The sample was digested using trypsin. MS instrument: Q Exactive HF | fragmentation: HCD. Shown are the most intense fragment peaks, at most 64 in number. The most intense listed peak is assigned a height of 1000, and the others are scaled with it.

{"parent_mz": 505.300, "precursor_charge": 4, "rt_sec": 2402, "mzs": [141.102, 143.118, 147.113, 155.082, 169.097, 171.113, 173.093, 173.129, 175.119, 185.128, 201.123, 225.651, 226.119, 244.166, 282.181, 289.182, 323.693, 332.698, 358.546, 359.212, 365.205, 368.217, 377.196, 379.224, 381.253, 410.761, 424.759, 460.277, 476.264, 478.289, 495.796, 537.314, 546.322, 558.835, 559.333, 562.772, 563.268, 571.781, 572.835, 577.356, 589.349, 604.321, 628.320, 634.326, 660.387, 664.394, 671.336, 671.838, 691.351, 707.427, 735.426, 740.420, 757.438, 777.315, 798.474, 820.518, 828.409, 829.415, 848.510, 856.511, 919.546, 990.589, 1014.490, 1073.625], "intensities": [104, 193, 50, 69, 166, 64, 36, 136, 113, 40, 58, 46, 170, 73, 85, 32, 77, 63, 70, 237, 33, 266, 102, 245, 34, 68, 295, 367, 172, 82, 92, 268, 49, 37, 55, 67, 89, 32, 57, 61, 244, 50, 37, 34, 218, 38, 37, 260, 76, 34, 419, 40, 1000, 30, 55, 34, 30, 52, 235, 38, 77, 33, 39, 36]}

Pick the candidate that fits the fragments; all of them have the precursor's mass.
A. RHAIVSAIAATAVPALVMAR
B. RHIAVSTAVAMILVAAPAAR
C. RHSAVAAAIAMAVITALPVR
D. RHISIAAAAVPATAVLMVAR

Answer A: RHAIVSAIAATAVPALVMAR.

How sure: 0.99
Interpreted peaks: 141.10 = internal PA-CO | 143.12 = internal AV-CO | 155.08 = internal AT-H2O | 169.10 = internal PA | 171.11 = internal AV | 173.09 = internal AT | 175.12 = y1 | 185.13 = internal AI | 282.18 = internal PAL | 289.18 = b5^2 | 323.69 = b6-H2O^2 | 332.70 = b6^2 | 359.21 = b7-H2O^2 | 365.21 = b3 | 368.22 = b7^2 | 377.20 = y3 | 379.22 = y7^2 | 381.25 = internal VPAL | 424.76 = b8^2 | 460.28 = b9^2 | 476.26 = y4 | 478.29 = b4 | 495.80 = b10^2 | 537.31 = b11-H2O^2 | 546.32 = b11^2 | 572.84 = b12-H2O^2 | 577.36 = b5 | 589.35 = y5 | 660.39 = y6 | 664.39 = b6 | 707.43 = a7 | 735.43 = b7 | 740.42 = y7-NH3 | 757.44 = y7 | 820.52 = a8 | 848.51 = b8 | 856.51 = y8 | 919.55 = b9 | 990.59 = b10 | 1073.63 = b11-H2O